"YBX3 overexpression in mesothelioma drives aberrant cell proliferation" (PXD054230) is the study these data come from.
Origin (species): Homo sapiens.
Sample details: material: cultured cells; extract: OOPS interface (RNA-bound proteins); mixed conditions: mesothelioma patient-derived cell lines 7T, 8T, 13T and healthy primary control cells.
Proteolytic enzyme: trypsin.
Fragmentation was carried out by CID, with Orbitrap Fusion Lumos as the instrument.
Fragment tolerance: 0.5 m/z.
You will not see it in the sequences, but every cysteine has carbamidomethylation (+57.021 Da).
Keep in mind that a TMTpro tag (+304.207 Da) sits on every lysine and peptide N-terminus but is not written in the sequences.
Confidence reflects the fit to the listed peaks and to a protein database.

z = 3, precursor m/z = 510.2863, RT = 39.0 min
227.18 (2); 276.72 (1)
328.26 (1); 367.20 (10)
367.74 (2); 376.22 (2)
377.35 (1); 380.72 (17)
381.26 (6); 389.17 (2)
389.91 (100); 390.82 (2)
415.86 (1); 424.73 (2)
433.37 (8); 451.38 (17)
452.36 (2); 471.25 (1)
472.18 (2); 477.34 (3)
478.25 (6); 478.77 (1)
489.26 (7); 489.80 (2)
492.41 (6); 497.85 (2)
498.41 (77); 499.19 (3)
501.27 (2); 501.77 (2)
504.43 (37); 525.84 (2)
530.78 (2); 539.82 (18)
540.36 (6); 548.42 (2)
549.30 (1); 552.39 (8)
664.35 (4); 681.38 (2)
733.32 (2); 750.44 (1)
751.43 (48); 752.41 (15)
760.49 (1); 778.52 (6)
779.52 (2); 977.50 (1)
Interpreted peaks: 367.20: b(6)-H2O 2+; 376.22: b(6) 2+; 380.72: y(4)-H2O 2+; 389.91: y(4) 2+; 451.38: y(1); 452.36: y(1) isotope; 489.26: b(8) 2+; 492.41: a(3); 504.43: parent-H2O 3+; 530.78: b(9)-H2O 2+; 539.82: b(9) 2+; 552.39: y(2); 664.35: b(5); 751.43: b(6); 752.41: b(6) isotope; 778.52: y(4); 779.52: y(4) isotope; 977.50: b(8)
Best hit: SGAGSSPETK
Assignment confidence: very high, 99%
Chemical formula: C52[13C]14H111N13[15N]4O23
Calculated monoisotopic mass: 1527.8390 Da
Explained intensity: 67%
Organism: Homo sapiens
Observed mass: 1527.837 Da
Order not shown by the fragments: S1-S5, P7-E8